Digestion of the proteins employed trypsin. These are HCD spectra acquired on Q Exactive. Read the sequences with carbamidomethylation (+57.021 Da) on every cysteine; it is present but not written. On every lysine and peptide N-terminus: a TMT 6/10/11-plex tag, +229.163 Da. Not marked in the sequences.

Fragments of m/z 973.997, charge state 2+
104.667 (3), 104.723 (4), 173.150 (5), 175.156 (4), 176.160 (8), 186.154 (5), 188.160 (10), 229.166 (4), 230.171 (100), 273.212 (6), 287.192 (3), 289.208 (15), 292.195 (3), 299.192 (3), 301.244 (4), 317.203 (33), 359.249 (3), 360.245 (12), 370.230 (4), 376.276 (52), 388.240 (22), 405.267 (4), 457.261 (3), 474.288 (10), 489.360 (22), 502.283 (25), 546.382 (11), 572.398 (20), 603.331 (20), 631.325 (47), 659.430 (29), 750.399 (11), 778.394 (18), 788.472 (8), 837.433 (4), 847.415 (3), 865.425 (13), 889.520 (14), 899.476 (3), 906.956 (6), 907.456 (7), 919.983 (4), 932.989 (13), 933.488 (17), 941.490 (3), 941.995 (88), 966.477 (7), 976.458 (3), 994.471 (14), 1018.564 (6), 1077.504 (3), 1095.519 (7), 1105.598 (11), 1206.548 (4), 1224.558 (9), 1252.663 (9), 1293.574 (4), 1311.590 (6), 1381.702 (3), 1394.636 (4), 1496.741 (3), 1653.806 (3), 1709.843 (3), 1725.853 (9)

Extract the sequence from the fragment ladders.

Precursor m/z = 973.997, charge = 2+, neutral mass = 1945.979 Da.

Series: b; read from: N-terminus; start: a proton (1.007):
b1 317.203: +316.196 = S with the terminal +229.16
b2 388.240: +71.037 = A
b3 502.283: +114.043 = N
b4 631.325: +129.042 = E
b5 778.394: +147.069 = F
b6 865.425: +87.031 = S
b7 994.471: +129.046 = E
b8 1095.519: +101.048 = T
b9 1224.558: +129.039 = E
b10 1311.590: +87.032 = S
What is left from the last b ion to MH+ less water: 617.39 = unidentified residues

What the steps support is SANEFSETES(617.39 Da); they leave the rest open.

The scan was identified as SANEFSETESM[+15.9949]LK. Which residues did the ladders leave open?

617.39 = M[+15.9949]LK[+229.1629] (calculated 617.377)
Peptide mass: 1945.971 Da (calculated).

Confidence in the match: 99%
Fragment matches: y1 376.28; y2 489.36; b1 317.20; b2 388.24; b3 502.28; b4 631.33; b5 778.39; b6 865.43; b7 994.47; b8 1095.52; b9 1224.56; b10 1311.59; y1-NH3 359.25; y3-CH4SO 572.40; y4-CH4SO 659.43; y5-CH4SO 788.47; y6-CH4SO 889.52; y7-CH4SO 1018.56; y8-CH4SO 1105.60; y9-CH4SO 1252.66; y10-CH4SO 1381.70; b2-H2O 370.23; b6-H2O 847.42; b7-H2O 976.46; b8-H2O 1077.50; b9-H2O 1206.55; b10-H2O 1293.57; b11-CH4SO 1394.64; a1 289.21; a2 360.25; a3 474.29; a4 603.33; a5 750.40; a6 837.43; a7 966.48; precursor-CH4SO^2+ 942.00; intact tag 230.17